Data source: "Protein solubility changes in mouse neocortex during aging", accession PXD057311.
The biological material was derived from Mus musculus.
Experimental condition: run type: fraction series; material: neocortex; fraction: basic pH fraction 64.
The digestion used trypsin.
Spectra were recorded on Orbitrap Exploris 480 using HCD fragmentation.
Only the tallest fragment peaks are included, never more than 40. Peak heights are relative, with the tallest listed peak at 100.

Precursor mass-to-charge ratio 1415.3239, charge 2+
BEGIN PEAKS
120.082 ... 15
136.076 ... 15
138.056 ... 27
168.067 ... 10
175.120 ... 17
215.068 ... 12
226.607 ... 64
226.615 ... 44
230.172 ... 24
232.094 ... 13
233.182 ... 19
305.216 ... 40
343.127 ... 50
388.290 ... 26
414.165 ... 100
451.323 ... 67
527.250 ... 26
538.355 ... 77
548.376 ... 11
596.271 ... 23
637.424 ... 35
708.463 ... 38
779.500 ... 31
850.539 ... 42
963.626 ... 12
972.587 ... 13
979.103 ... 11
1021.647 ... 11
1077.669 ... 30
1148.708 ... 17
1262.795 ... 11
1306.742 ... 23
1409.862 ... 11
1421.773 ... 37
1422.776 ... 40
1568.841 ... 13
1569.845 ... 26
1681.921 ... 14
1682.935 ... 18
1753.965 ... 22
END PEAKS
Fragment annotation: y_1 at 451.323 | y_2 at 538.355 | y_3 at 637.424 | y_4 at 708.463 | y_5 at 779.500 | y_6 at 850.539 | y_7 at 963.626 | y_9 at 1077.669 | y_10 at 1148.708 | b_2 at 215.068 | b_3 at 343.127 | b_4 at 414.165 | b_5 at 527.250 | b_9 at 1306.742 | b_10 at 1421.773 | b_11 at 1568.841 | b_12 at 1681.921 | b_6-H2O at 596.271 | Imm-F at 120.082 | intact tag at 305.216 | b_10 13C at 1422.776 | b_12 13C at 1682.935
Match: [Acetyl]-GDQALSFLK[TMTpro]DFLAGGIAAAVSK[TMTpro]
P(correct): 0.90
Competing matches: none close
Molecular formula: C117[13C]14H211N27[15N]4O37 | Precursor mass error: +14.1 ppm | Share of listed intensity explained: 67% | Protein's organism: Mus musculus | Observed mass: 2828.633 Da